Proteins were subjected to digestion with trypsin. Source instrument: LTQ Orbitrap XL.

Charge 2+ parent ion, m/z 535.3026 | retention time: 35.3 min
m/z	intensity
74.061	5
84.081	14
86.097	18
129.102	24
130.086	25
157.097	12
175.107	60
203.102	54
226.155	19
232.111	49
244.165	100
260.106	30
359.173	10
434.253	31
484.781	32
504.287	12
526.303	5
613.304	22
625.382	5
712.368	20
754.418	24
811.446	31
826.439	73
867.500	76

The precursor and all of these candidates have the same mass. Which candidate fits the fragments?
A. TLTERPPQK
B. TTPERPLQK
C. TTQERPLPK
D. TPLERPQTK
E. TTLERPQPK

Answer: E, TTLERPQPK.

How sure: secure
Identified fragments: {"74.061": "a1", "84.081": "K-NH3 immonium", "86.097": "L/I immonium", "129.102": "y1-H2O", "130.086": "y1-NH3", "175.107": "a2", "203.102": "b2", "226.155": "y2-H2O", "244.165": "y2", "434.253": "y7^2", "484.781": "y8^2", "625.382": "y5", "754.418": "y6", "826.439": "b7", "867.500": "y7"}